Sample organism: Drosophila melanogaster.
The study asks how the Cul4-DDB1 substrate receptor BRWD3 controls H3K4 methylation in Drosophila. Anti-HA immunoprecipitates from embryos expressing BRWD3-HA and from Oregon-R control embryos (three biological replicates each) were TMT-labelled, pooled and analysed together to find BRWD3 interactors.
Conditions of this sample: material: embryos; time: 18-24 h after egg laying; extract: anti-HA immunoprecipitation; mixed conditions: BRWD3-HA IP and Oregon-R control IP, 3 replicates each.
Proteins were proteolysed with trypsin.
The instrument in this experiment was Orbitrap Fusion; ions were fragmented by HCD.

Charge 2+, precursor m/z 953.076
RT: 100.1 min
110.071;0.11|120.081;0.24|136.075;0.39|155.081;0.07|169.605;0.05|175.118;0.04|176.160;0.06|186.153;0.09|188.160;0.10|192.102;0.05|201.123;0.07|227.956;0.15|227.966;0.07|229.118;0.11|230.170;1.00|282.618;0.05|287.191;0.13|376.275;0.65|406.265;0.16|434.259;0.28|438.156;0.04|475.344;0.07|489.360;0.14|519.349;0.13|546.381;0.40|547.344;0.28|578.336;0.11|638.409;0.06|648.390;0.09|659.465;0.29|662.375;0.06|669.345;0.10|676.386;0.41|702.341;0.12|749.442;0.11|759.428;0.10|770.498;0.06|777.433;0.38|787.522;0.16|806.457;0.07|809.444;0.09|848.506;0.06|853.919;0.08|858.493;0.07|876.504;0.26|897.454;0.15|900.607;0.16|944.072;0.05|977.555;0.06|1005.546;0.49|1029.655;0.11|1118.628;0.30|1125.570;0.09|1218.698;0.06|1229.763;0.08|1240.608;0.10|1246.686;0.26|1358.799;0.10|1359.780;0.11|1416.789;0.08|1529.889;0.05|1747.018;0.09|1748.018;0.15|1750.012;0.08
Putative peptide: [TMT6plex]-GFLETVELQIGLK[TMT6plex]
Conf.: firm, 99%
Modifications: a TMT 6/10/11-plex tag on the N-terminus and a TMT 6/10/11-plex tag on K13 | Matched intensity: 74% | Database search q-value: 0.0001 | Organism: Drosophila melanogaster
Assignments:
376.275	y1
489.360	y2
546.381	y3
659.465	y4
787.522	y5
900.607	y6
1029.655	y7
1229.763	y9
1358.799	y10
287.191	b1
434.259	b2
547.344	b3
676.386	b4
777.433	b5
876.504	b6
1005.546	b7
1118.628	b8
1246.686	b9
1359.780	b10
1416.789	b11
1529.889	b12
770.498	y5-NH3
759.428	b5-H2O
858.493	b6-H2O
406.265	a2
519.349	a3
648.390	a4
749.442	a5
848.506	a6
977.555	a7
1218.698	a9
944.072	parent-H2O^2+
201.123	int TV
229.118	int VE
120.081	imm F
230.170	tag ion